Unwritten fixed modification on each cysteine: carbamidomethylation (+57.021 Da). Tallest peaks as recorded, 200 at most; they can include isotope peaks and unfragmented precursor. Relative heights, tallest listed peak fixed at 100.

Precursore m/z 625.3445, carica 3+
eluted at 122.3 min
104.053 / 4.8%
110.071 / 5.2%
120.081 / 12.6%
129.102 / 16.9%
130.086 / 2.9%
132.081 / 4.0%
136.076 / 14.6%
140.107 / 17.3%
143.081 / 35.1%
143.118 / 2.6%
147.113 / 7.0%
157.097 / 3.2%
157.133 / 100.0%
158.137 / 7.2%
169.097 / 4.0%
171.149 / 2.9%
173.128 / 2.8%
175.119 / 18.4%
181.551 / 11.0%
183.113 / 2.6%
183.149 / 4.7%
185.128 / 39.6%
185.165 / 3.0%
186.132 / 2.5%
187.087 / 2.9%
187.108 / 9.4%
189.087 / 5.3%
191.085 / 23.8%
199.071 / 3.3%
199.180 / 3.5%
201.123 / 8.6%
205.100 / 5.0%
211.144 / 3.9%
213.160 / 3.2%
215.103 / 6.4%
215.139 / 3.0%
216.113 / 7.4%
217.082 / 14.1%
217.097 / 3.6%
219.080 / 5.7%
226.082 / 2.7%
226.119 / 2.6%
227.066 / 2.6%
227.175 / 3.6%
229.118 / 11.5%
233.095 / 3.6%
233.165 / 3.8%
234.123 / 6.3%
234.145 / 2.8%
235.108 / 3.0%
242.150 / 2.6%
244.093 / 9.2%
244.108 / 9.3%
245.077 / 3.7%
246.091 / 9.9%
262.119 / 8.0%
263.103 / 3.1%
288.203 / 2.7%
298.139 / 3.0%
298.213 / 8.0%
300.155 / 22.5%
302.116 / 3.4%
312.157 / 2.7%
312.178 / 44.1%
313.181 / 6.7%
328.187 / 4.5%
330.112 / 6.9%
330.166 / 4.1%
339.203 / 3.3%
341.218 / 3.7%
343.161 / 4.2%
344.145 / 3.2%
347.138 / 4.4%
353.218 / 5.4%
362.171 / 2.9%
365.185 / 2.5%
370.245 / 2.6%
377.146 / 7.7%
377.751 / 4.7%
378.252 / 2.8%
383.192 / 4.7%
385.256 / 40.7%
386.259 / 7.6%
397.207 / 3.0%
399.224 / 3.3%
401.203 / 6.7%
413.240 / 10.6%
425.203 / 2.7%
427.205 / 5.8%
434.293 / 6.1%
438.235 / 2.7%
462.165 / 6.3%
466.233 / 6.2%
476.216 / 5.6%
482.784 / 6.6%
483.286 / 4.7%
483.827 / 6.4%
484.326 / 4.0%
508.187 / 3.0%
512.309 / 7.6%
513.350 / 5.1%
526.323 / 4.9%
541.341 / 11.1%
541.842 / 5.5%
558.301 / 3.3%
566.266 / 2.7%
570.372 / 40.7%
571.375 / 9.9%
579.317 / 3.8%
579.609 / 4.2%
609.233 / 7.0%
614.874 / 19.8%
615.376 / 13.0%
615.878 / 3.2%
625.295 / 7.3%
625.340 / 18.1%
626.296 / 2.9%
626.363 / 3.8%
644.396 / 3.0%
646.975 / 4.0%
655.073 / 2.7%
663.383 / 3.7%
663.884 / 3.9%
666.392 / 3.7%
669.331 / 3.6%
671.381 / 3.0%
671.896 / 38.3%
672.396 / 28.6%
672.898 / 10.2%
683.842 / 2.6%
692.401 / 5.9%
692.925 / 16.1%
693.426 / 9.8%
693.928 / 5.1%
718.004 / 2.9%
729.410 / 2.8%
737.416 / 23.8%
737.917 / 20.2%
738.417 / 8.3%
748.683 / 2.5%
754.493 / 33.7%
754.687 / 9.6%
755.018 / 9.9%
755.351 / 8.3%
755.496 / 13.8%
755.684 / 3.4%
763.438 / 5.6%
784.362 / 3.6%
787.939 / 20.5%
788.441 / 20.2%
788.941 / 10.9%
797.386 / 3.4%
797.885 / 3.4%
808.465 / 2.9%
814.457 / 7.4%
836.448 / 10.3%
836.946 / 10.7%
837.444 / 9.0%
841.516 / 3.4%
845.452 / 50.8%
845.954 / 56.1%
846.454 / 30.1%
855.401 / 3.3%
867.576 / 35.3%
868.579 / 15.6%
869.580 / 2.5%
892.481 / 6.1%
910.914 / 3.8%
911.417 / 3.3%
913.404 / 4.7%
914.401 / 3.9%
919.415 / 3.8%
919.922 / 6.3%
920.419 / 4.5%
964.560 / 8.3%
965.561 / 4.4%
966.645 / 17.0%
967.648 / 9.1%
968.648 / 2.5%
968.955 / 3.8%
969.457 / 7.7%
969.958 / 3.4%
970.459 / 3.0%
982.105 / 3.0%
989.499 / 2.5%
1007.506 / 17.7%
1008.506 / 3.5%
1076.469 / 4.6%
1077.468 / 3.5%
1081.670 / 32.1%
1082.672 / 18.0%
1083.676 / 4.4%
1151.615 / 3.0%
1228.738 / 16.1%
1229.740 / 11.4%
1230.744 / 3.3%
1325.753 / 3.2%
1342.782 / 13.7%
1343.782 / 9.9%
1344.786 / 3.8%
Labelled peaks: imm(M) (104.053) | imm(F) (120.081) | a2 (157.133) | a2 M+1 (158.137) | y1 (175.119) | internal-PI-CO (183.149) | b2 (185.128) | internal-VI-CO (185.165) | b2 M+1 (186.132) | internal-DV-CO (187.108) | internal-DT-CO (189.087) | internal-DT-H2O (199.071) | internal-LD-CO (201.123) | internal-TM-CO (205.100) | internal-PI (211.144) | internal-VI (213.160) | internal-DV (215.103) | internal-DT (217.082) | internal-LD (229.118) | internal-TM (233.095) | internal-NF-CO (234.123) | internal-FD-CO (235.108) | internal-K(prop)G (242.150) | internal-MN (246.091) | internal-NF (262.119) | internal-FD (263.103) | y2 (288.203) | internal-IK(prop) (298.213) | b3 (300.155) | internal-LDT-H2O (312.157) | internal-DVI (328.187) | internal-LDT (330.166) | internal-TMN (347.138) | internal-FDV (362.171) | internal-K(prop)GK (370.245) | internal-NFD (377.146) | y6++ (377.751) | y6++ M+1 (378.252) | b4-H2O (383.192) | y3 (385.256) | y3 M+1 (386.259) | b4 (401.203) | y7++ (434.293) | internal-DTMN (462.165) | internal-NFDV (476.216) | y8++ (483.827) | y8++ M+1 (484.326) | internal-MNFD (508.187) | internal-DVIK(prop) (512.309) | y4 (513.350) | y9++ (541.341) | y9++ M+1 (541.842) | y5 (570.372) | y5 M+1 (571.375) | y10++ (614.874) | y10++ M+1 (615.376) | y10++ M+2 (615.878) | p+++ (625.340) | y11-NH3++ (663.383) | y11-NH3++ M+1 (663.884) | y11++ (671.896) | y11++ M+1 (672.396) | y11++ M+2 (672.898) | y12++ (737.416) | y12++ M+1 (737.917) | y12++ M+2 (738.417) | y6 (754.493) | y13++ (787.939) | y13++ M+1 (788.441) | y13++ M+2 (788.941) | y14-H2O++ (836.448) | y14-H2O++ M+1 (836.946) | y14-H2O++ M+2 (837.444) | y14++ (845.452) | y14++ M+1 (845.954) | y14++ M+2 (846.454) | y7 (867.576) | y7 M+1 (868.579) | y7 M+2 (869.580) | y8 (966.645) | y8 M+1 (967.648) | y8 M+2 (968.648) | y9 (1081.670) | y9 M+1 (1082.672) | y9 M+2 (1083.676) | y10 (1228.738) | y10 M+1 (1229.740) | y10 M+2 (1230.744) | y11-NH3 (1325.753) | y11 (1342.782) | y11 M+1 (1343.782) | y11 M+2 (1344.786)
Peptide: ALDTMNFDVIK(prop)GKPIR, strong
Calculated monoisotopic mass: 1873.0132 Da
Explained intensity: 65%
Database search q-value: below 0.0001
Source protein: Polyadenylate-binding protein 4 (PABPC4, Q13310)
Taxon: Homo sapiens
Neutral mass: 1873.012 Da
Order not fixed by the main ion series: A1-L2

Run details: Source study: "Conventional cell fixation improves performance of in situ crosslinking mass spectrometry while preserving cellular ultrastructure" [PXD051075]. The study covers Escherichia coli and Homo sapiens. Experimental condition: strain: A549; material: cells; treatment: 4% formaldehyde fixation; dose: 1 mM labeling reagent; time: 30 min labeling; medium: Ham's F-12K with 10% FBS. Proteins were proteolysed with trypsin. Which instrument and fragmentation? Orbitrap Eclipse and HCD.